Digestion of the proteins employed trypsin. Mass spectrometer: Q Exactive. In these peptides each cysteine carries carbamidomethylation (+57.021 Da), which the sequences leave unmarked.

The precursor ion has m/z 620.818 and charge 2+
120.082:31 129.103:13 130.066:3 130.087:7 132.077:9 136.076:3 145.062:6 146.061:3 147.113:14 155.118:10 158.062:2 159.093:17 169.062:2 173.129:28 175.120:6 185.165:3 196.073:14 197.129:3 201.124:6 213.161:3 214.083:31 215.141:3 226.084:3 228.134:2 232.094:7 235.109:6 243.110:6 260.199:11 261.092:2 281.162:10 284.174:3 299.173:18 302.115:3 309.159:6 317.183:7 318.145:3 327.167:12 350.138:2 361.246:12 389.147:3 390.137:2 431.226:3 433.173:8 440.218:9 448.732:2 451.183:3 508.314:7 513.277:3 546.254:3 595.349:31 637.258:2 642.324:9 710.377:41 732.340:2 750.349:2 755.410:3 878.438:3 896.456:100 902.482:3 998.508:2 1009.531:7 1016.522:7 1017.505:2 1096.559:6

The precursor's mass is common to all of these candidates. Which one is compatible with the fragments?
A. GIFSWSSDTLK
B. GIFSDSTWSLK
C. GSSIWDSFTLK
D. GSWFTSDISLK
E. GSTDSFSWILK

The peptide is GSSIWDSFTLK (C).

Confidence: 99%
Peak assignments:
120.082	immonium F
129.103	y1-H2O
130.087	y1-NH3
145.062	b2
147.113	y1
159.093	immonium W
173.129	int. SI-CO
197.129	int. TL-H2O
201.124	int. SI
214.083	b3-H2O
215.141	int. TL
232.094	b3
235.109	int. SF
260.199	y2
302.115	int. WD
327.167	b4-H2O
350.138	int. DSF
361.246	y3
389.147	int. WDS
440.218	y7-NH3²⁺
448.732	y7²⁺
451.183	int. DSFT
508.314	y4
595.349	y5
710.377	y6
878.438	y7-H2O
896.456	y7
1009.531	y8
1096.559	y9